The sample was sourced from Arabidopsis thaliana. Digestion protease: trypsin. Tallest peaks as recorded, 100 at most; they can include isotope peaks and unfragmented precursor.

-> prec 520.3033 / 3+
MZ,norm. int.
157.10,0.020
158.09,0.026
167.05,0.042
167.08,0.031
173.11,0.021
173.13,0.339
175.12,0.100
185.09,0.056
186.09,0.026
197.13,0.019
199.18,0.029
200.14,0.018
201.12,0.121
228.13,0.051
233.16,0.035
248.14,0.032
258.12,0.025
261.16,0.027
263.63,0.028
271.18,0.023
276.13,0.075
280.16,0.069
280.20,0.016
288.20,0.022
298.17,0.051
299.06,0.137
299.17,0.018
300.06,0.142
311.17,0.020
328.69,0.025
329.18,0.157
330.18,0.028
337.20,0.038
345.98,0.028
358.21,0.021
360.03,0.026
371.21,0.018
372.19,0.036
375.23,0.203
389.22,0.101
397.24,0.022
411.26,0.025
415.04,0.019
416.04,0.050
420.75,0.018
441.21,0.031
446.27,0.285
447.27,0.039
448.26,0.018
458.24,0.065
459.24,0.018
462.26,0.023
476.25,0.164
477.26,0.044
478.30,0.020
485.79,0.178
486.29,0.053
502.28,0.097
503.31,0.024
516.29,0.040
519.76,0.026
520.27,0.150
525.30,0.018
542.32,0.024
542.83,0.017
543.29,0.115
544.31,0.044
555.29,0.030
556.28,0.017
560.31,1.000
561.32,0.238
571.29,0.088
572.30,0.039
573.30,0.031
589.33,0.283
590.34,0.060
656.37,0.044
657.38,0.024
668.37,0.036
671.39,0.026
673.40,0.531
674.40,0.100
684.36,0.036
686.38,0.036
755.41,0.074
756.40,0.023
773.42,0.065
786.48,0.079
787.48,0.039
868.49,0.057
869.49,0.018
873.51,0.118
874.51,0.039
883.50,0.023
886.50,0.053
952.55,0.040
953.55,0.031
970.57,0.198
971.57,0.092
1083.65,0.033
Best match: SLQFLPSIINASLR
P(correct): 99%
Modified residues: none | Calculated mass: 1557.8879 Da | Share of listed intensity explained: 79% | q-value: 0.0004 | Residues the ladder does not order: S1-L2
Fragment assignments:
* 157.10 = int(PS-CO)
* 158.09 = y1-NH3
* 167.08 = int(PS-H2O)
* 173.13 = a2
* 175.12 = y1
* 185.09 = int(PS)
* 186.09 = int(NA)
* 200.14 = int(IN-CO)
* 201.12 = b2
* 228.13 = int(IN)
* 233.16 = int(FL-CO)
* 248.14 = int(QF-CO)
* 261.16 = int(FL)
* 271.18 = y2-NH3
* 276.13 = int(QF)
* 280.16 = int(LPS-H2O)
* 288.20 = y2
* 298.17 = int(LPS)
* 299.17 = int(INA)
* 311.17 = b3-H2O
* 328.69 = y6-NH3++
* 329.18 = b3
* 330.18 = b3 13C
* 337.20 = y6++
* 358.21 = y3-NH3
* 375.23 = y3
* 389.22 = int(LQF)
* 446.27 = y4
* 447.27 = y4 13C
* 458.24 = b4-H2O
* 459.24 = b4-H2O 13C
* 476.25 = b4
* 485.79 = y9++
* 486.29 = y9++ 13C
* 543.29 = y5-NH3
* 560.31 = y5
* 561.32 = y5 13C
* 572.30 = b5-NH3
* 589.33 = b5
* 590.34 = b5 13C
* 656.37 = y6-NH3
* 668.37 = b6-H2O
* 673.40 = y6
* 674.40 = y6 13C
* 686.38 = b6
* 755.41 = b7-H2O
* 773.42 = b7
* 786.48 = y7
* 787.48 = y7 13C
* 868.49 = b8-H2O
* 869.49 = b8-H2O 13C
* 873.51 = y8
* 874.51 = y8 13C
* 886.50 = b8
* 952.55 = y9-H2O
* 953.55 = y9-H2O 13C
* 970.57 = y9
* 971.57 = y9 13C
* 1083.65 = y10